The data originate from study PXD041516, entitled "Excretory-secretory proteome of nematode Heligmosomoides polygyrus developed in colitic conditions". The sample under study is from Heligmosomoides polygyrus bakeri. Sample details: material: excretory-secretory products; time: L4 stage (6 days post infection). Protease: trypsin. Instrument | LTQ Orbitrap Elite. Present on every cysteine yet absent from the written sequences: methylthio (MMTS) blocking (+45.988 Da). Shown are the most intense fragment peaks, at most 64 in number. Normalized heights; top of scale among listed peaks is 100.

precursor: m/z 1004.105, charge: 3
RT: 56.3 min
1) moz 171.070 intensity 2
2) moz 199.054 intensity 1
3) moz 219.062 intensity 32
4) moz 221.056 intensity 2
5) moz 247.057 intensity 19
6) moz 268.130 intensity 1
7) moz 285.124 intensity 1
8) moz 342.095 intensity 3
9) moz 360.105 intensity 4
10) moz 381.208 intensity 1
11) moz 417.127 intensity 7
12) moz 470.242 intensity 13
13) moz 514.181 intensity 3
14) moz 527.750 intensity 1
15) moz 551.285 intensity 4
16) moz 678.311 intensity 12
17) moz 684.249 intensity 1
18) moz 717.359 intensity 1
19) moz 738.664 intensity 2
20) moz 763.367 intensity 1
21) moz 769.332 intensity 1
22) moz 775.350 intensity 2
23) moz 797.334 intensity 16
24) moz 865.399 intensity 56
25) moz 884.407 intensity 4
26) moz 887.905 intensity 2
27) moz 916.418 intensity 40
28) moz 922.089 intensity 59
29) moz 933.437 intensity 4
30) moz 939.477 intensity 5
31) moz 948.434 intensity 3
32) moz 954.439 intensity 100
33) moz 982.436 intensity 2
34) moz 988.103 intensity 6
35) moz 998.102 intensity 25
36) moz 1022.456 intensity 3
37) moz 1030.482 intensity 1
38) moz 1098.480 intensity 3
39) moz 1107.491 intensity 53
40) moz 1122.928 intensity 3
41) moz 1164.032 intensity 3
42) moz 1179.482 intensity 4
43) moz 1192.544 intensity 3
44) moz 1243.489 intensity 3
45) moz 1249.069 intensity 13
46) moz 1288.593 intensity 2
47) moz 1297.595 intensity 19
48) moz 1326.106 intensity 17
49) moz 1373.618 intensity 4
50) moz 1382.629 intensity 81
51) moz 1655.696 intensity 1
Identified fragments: [(939.477, "y9"), (470.242, "y9^2+"), (527.750, "y10^2+"), (678.311, "y13^2+"), (775.350, "y15^2+"), (887.905, "y17^2+"), (916.418, "y18^2+"), (1022.456, "y20^2+"), (1107.491, "y22^2+"), (1164.032, "y23^2+"), (1192.544, "y24^2+"), (1249.069, "y25^2+"), (1297.595, "y26^2+"), (1326.106, "y27^2+"), (884.407, "y27^3+"), (1382.629, "y28^2+"), (922.089, "y28^3+"), (954.439, "y29^3+"), (247.057, "b2"), (360.105, "b3"), (417.127, "b4"), (514.181, "b5"), (684.249, "b7"), (797.334, "b8"), (1179.482, "b12"), (1655.696, "b17"), (1098.480, "y22-H2O^2+"), (1288.593, "y26-H2O^2+"), (1373.618, "y28-H2O^2+"), (342.095, "b3-H2O"), (219.062, "a2"), (998.102, "precursor-H2O^3+"), (268.130, "internal PP[Oxidation]G"), (551.285, "internal P[Oxidation]GPP[Oxidation]GL")]
Call: CPP[Oxidation]GPP[Oxidation]GLP[Oxidation]GPDGPQGHP[Oxidation]GMDGRP[Oxidation]GNP[Oxidation]GPR (prob. 35%)